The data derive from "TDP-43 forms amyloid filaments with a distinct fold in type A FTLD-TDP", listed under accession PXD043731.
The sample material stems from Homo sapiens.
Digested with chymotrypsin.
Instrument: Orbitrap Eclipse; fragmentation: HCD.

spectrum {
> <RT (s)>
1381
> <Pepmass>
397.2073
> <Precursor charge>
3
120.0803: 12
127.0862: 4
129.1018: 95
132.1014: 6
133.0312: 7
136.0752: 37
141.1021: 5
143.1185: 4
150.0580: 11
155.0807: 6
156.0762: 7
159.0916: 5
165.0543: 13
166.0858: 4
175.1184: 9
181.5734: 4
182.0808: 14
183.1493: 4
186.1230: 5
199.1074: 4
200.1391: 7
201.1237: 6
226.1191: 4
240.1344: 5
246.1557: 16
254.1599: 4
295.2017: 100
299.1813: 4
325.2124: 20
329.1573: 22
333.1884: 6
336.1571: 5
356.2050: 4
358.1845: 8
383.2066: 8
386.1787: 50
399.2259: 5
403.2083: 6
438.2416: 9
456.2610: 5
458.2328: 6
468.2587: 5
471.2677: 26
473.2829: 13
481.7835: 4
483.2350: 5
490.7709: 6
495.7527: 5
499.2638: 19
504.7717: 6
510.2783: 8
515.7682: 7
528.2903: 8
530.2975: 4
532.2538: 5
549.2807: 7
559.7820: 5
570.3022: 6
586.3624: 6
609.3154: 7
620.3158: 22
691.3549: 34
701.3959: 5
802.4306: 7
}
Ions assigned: 386.1787 b4, 136.0752 imm. Y, 691.3549 y7, 471.2677 a5, 620.3158 y6, 329.1573 b3, 499.2638 b5, 182.0808 y1, 358.1845 a4, 549.2807 y5, 156.0762 b3-H2O^2+, 504.7717 b11^2+, 570.3022 b6, 532.2538 y5-NH3, 336.1571 y3, 399.2259 b8^2+, 299.1813 internal AAR, 356.2050 internal AARG
Candidates: {"RGDGIAARGPGY": "very high, 99%"}
Mods: none
Chemical formula: C50H80N18O16
Monoisotopic mass: 1188.6000 Da
Precursor error: +0.1 ppm
Bonds covered: 8 of 11
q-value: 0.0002
Protein: 2-oxoisovalerate dehydrogenase subunit alpha, mitochondrial (BCKDHA, P12694)
Species: Homo sapiens
Measured neutral mass: 1188.600 Da